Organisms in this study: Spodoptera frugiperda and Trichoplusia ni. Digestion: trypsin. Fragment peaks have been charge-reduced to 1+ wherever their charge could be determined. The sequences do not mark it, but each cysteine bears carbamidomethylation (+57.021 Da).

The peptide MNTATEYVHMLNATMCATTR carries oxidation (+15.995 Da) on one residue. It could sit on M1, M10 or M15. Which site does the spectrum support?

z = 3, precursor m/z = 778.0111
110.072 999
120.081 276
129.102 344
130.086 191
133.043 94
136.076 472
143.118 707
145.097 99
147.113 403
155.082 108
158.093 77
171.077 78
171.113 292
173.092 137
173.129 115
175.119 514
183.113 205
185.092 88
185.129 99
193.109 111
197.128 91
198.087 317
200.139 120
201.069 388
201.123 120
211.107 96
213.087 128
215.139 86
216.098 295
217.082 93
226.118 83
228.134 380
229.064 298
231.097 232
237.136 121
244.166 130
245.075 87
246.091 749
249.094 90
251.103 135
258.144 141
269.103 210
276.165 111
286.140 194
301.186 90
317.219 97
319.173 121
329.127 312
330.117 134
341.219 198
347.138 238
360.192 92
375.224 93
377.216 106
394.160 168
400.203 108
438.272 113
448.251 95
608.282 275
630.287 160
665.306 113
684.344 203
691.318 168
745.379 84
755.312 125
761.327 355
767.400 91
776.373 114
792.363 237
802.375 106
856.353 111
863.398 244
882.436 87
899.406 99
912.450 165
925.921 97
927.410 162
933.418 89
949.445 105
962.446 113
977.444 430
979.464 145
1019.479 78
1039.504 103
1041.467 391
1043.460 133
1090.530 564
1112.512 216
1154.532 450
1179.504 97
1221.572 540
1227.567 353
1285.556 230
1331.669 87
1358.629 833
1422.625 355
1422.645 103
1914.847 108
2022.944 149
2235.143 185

The modification is located at M15, i.e. MNTATEYVHMLNATM(ox)CATTR. A modification at M15 accounts for y_6 at 755.312, y_8 at 927.410 and y_10 at 1154.532, whereas one at M10 does not. Ion evidence (b_2 at 246.091, y_10 at 1154.532 and y_12 at 1422.625) fits M15, not M1.

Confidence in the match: high
Assignments:
* 110.072 = H immonium
* 133.043 = C(cam) immonium
* 136.076 = Y immonium
* 158.093 = y_1-NH3
* 175.119 = y_1
* 229.064 = b_2-NH3
* 246.091 = b_2
* 276.165 = y_2
* 329.127 = b_3-H2O
* 330.117 = b_3-NH3
* 347.138 = b_3
* 360.192 = y_3-NH3
* 377.216 = y_3
* 394.160 = int(TEY)
* 448.251 = y_4
* 608.282 = y_5
* 691.318 = y_6-CH4SO
* 755.312 = y_6
* 792.363 = y_7-CH4SO
* 856.353 = y_7
* 863.398 = y_8-CH4SO
* 927.410 = y_8
* 977.444 = y_9-CH4SO
* 1090.530 = y_10-CH4SO
* 1154.532 = y_10
* 1221.572 = y_11-CH4SO
* 1285.556 = y_11
* 1358.629 = y_12-CH4SO
* 1422.625 = y_12
* 1914.847 = y_16
* 2022.944 = y_18-CH4SO